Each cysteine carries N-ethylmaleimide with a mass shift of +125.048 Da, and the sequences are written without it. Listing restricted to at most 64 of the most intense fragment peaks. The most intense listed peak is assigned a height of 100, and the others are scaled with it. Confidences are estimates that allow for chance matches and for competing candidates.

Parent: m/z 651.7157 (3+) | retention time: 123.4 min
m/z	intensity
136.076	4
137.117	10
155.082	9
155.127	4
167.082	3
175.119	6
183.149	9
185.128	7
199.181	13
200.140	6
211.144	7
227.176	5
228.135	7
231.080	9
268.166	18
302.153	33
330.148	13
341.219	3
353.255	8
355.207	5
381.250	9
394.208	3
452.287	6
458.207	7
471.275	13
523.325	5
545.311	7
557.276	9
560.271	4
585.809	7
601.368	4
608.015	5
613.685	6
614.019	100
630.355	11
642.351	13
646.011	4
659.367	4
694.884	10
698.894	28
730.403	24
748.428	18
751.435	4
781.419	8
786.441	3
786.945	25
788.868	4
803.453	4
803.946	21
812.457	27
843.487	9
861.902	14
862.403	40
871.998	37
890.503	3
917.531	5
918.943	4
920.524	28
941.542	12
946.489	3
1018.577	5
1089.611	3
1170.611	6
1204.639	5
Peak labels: 155.127 = y(1) | 355.207 = y(3) | 781.419 = y(7) | 917.531 = y(8) | 1018.577 = y(9) | 1089.611 = y(10) | 545.311 = y(10)++ | 1204.639 = y(11) | 659.367 = y(12)++ | 694.884 = y(13)++ | 730.403 = y(14)++ | 786.945 = y(15)++ | 843.487 = y(16)++ | 871.998 = y(17)++ | 920.524 = y(18)++ | 614.019 = y(18)+++ | 211.144 = b(2) | 268.166 = b(3) | 381.250 = b(4) | 137.117 = y(1)-H2O | 183.149 = a(2) | 353.255 = a(4) | 452.287 = internal PGLLA | 523.325 = internal PGLLAA
Plausible peptides:
#1 IPGLLAALDATK[+8.0142]EPSIAEK[+8.0142]: 99%
Mods: a heavy SILAC label on K12 and a heavy SILAC label on K19; Chemical formula: C75[13C]12H149N17[15N]4O28; Precursor mass error: +4.5 ppm; Share of listed intensity explained: 47%; Bond coverage: 14 of 18; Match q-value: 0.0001; Order not shown by the fragments: E13-I16, A17-E18

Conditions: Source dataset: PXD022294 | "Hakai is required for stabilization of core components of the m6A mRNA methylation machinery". Species of origin: Drosophila melanogaster. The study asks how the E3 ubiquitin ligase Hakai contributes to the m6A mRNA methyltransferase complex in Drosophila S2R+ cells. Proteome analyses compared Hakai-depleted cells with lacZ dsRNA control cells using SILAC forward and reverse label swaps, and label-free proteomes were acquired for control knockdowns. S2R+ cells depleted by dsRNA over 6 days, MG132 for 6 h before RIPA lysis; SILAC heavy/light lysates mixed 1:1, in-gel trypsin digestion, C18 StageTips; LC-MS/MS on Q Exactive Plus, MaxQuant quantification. Recorded for this sample: strain: S2R+; material: cells; silac mix: Hakai knockdown (heavy) vs lacZ control knockdown (light), forward. Digestion protease: trypsin. The spectra come from Q Exactive Plus, and fragmentation was by HCD.